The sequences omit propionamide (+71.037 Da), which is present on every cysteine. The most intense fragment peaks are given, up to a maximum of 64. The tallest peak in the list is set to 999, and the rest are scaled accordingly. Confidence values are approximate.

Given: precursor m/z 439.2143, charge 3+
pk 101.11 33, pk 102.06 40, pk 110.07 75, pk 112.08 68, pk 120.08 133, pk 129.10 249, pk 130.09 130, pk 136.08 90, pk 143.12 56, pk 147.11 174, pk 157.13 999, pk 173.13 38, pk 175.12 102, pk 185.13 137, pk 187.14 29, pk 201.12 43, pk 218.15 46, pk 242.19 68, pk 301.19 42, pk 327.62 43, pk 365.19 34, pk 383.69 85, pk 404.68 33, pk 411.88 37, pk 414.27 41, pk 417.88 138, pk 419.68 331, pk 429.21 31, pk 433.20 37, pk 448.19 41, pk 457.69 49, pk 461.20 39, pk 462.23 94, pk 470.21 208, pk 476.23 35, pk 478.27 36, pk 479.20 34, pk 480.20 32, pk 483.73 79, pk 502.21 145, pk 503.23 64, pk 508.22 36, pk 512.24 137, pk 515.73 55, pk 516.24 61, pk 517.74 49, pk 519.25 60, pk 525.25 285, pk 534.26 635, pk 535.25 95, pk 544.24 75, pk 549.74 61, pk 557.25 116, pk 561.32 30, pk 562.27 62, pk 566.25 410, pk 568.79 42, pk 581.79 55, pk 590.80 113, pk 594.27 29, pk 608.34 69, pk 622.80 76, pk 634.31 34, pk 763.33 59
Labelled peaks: y1 +K 147.11, y2 +A 218.15, y3 +M[Oxidation] 365.19, y4 +I 478.27, y10^2+ 515.73, y11^2+ +T 566.25, y12^2+ +I 622.80, b2 +AI 185.13, y1-18 129.10, y1-17 130.09, y2-17 201.12, y3-64 301.19, y4-64 414.27, y10-64^2+ 483.73, y11-64^2+ 534.26, y11-18^2+ 557.25, y12-64^2+ 590.80, a2 157.13, prec-64^3+ 417.88, imm. K 101.11, y10^2+ M+1 516.24
Peptide candidates:
1. AITGASLADIM[Oxidation]AK with a calcium ion in place of two protons (+37.947 Da) (unlocalised), 90%
Protein match: Large ribosomal subunit protein eL24 (RPL24, P83731) | Protein positions: 81-93 | Protein's organism: Homo sapiens

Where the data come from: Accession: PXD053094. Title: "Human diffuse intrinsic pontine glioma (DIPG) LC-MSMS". The sample material stems from Homo sapiens. Experimental condition: material: anti-Flag immunoprecipitate from whole-cell lysate; extract: Flag affinity pull-down, SDS-PAGE gel bands. The proteins were cleaved with trypsin. Data were collected with HCD fragmentation on Q Exactive HF.